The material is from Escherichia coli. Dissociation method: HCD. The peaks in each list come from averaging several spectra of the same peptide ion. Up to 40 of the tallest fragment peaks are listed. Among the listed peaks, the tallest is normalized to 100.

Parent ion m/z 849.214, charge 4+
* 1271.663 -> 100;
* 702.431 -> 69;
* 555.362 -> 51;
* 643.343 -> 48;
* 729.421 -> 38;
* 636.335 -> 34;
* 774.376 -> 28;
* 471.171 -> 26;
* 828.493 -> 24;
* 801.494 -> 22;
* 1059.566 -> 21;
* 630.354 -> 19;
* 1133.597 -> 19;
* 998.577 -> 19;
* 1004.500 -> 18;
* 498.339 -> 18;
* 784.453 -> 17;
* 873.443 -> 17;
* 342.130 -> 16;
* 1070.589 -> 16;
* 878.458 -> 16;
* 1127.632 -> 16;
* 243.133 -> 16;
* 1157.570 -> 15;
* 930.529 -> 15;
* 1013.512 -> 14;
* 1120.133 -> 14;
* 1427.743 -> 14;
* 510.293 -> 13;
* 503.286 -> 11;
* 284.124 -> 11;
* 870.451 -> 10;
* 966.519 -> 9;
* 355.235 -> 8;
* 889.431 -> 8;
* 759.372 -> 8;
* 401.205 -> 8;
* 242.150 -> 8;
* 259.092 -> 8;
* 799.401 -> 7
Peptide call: LLQAGTSLLTPGIIEMTGVAGVPDEEVFGPLLR
Certainty: probable
Not ruled out: nothing close
Elemental formula: C153H253N37O47S
Matched intensity: 59%
Bond coverage: 12 of 32
Source protein: N-succinylglutamate 5-semialdehyde dehydrogenase (astD, P76217)
Order not shown by the fragments: L1-Q3, A4-L8, L9-T10, P11-M16, T17-A20, G21-V22, P23-D24, P30-R33
Fragment assignments:
498.339 → y4
555.362 → y5
702.431 → y6
801.494 → y7
930.529 → y8
1059.566 → y9
1271.663 → y11
636.335 → y11^2+
1427.743 → y13
878.458 → y17^2+
355.235 → b3
784.453 → b8
998.577 → b10
1157.570 → y10-NH3
242.150 → internal-LQ
243.133 → internal-IE
259.092 → internal-EE
342.130 → internal-PDE
471.171 → internal-PDEE
510.293 → internal-PGIIE